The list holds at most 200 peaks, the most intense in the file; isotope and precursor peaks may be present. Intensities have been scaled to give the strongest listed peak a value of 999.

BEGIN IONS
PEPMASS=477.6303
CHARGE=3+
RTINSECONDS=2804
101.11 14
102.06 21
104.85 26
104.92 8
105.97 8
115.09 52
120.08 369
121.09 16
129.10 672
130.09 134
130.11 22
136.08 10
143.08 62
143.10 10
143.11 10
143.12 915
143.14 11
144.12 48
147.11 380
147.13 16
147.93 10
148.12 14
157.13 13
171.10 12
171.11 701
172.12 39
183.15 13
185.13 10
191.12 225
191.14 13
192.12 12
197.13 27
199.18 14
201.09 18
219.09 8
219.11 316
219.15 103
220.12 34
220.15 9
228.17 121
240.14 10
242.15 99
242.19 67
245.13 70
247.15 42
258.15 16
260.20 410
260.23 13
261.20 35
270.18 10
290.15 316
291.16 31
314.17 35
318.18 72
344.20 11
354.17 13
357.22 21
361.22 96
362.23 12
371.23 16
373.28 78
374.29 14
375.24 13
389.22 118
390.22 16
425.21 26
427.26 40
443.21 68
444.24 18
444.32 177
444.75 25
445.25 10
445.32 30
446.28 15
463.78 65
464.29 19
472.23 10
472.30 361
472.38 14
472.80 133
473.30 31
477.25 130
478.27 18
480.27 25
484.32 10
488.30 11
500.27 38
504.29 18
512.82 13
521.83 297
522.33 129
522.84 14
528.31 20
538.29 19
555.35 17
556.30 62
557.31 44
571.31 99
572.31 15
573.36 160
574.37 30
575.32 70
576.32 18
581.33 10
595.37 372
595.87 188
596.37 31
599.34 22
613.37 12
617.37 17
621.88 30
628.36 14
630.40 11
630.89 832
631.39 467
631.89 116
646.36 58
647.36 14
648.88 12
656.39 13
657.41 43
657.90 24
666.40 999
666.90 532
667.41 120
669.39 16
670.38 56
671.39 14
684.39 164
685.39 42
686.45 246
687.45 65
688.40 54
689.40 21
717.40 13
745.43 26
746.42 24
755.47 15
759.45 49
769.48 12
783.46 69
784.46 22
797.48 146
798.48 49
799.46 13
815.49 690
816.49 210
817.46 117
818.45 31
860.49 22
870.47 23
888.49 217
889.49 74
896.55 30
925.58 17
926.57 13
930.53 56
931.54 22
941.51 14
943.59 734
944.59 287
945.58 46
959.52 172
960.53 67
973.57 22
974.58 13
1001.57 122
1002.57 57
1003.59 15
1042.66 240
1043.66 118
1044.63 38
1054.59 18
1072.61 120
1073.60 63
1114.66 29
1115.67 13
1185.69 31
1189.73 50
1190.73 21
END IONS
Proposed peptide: VAAFVKELEAILK (99%)
PTMs: none | Formula: C68H115N15O18 | Calculated mass: 1429.8545 Da | Intensity explained: 81% | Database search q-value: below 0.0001 | Species: Nitratidesulfovibrio vulgaris | Residues whose order the peaks leave open: none
Fragment assignments: 101.11 [imm K], 102.06 [imm E], 115.09 [int(AA-CO)], 120.08 [imm F], 121.09 [imm F 13C], 129.10 [y1-H2O], 130.09 [y1-NH3], 130.11 [y1-H2O 13C], 143.08 [int(AA)], 143.12 [a2], 144.12 [a2 13C], 147.11 [y1], 148.12 [y1 13C], 157.13 [int(AI-CO)], 171.11 [b2], 172.12 [b2 13C], 185.13 [int(AI)], 191.12 [int(AF-CO)], 192.12 [int(AF-CO) 13C], 201.09 [int(EA)], 219.11 [int(AF)], 219.15 [int(FV-CO)], 220.12 [int(AF) 13C], 220.15 [int(FV-CO) 13C], 228.17 [int(VK)], 242.15 [b3], 242.19 [y2-H2O], 247.15 [int(FV)], 258.15 [int(KE)], 260.20 [y2], 261.20 [y2 13C], 290.15 [int(AAF)], 291.16 [int(AAF) 13C], 314.17 [int(LEA)], 318.18 [int(AFV)], 357.22 [int(VKE)], 361.22 [a4], 371.23 [int(KEL)], 373.28 [y3], 375.24 [int(FVK)], 389.22 [b4], 390.22 [b4 13C], 427.26 [int(LEAI)], 443.21 [int(ELEA)], 444.32 [y4], 445.32 [y4 13C], 446.28 [int(AFVK)], 463.78 [y8-NH3++], 464.29 [y8-NH3++ 13C], 472.30 [y8++], 472.80 [y8++ 13C], 473.30 [y8++ 13C2], 500.27 [int(KELE)], 512.82 [y9-H2O++], 521.83 [y9++], 522.33 [y9++ 13C], 522.84 [y9++ 13C2], 555.35 [y5-H2O], 573.36 [y5], 574.37 [y5 13C], 595.37 [y10++], 595.87 [y10++ 13C], 596.37 [y10++ 13C2], 621.88 [y11-H2O++], 630.89 [y11++], 631.39 [y11++ 13C], 631.89 [y11++ 13C2], 657.90 [y12-NH3++], 666.40 [y12++], 666.90 [y12++ 13C], 667.41 [y12++ 13C2], 686.45 [y6], 687.45 [y6 13C], 745.43 [b7], 797.48 [y7-H2O], 798.48 [y7-H2O 13C], 815.49 [y7], 816.49 [y7 13C], 925.58 [y8-H2O], 943.59 [y8], 944.59 [y8 13C], 1042.66 [y9], 1043.66 [y9 13C], 1189.73 [y10]

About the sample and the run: The study's record names Nitratidesulfovibrio vulgaris str. Hildenborough and Methanococcus maripaludis S2. Recorded for this sample: material: whole cells; medium: CCMA medium, anaerobic, 37 °C; time: stationary phase. The peptides result from digestion with trypsin. Spectra from Orbitrap Exploris 480, fragmentation method HCD.